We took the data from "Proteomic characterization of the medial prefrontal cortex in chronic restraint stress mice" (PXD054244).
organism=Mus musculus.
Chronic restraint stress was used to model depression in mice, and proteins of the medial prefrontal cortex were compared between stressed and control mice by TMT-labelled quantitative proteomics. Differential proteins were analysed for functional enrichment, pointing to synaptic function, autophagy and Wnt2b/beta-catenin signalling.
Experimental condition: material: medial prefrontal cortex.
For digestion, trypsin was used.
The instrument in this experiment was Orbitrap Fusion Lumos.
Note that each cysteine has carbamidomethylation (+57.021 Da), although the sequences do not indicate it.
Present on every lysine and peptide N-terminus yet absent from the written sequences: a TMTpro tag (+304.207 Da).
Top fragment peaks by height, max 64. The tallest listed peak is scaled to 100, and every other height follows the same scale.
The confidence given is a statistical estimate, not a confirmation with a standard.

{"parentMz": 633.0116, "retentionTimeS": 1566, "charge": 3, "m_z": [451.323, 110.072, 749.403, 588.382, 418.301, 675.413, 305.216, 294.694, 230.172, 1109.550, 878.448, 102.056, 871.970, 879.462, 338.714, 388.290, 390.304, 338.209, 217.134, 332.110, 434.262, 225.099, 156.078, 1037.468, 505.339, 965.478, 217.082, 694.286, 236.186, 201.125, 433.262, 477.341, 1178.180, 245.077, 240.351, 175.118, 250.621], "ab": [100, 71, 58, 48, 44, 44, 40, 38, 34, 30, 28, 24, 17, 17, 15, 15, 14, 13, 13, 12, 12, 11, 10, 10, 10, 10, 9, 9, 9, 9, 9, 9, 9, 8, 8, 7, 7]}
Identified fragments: 451.323 -> y(1) +K, 588.382 -> y(2) +H, 294.694 -> y(2) 2+, 675.413 -> y(3) +S, 338.209 -> y(3) 2+, 418.301 -> b(1) +I, 749.403 -> b(4) +SED, 878.448 -> b(5) +E, 965.478 -> b(6) +S, 390.304 -> a(1), 477.341 -> a(2), 201.125 -> internal LS, 217.082 -> internal SE, 225.099 -> internal SH, 245.077 -> internal ED, 332.110 -> internal SED, 102.056 -> Imm-E, 110.072 -> Imm-H, 305.216 -> intact tag
What it could be:
#1 ISEDESSGLSHK: 0.99
Modified residues: only the fixed ones | Chemical formula: C68[13C]14H135N17[15N]4O29 | Monoisotopic mass: 1896.0086 Da | Share of listed intensity explained: 71% | Bonds covered: 7 of 11 | From protein: Bridge-like lipid transfer protein family member 3B (Bltp3b, A2RSJ4) | Residues: 974-985 | Organism: Mus musculus | Measured neutral mass: 1896.013 Da | Stretches of unproven order: S2-D4, S7-L9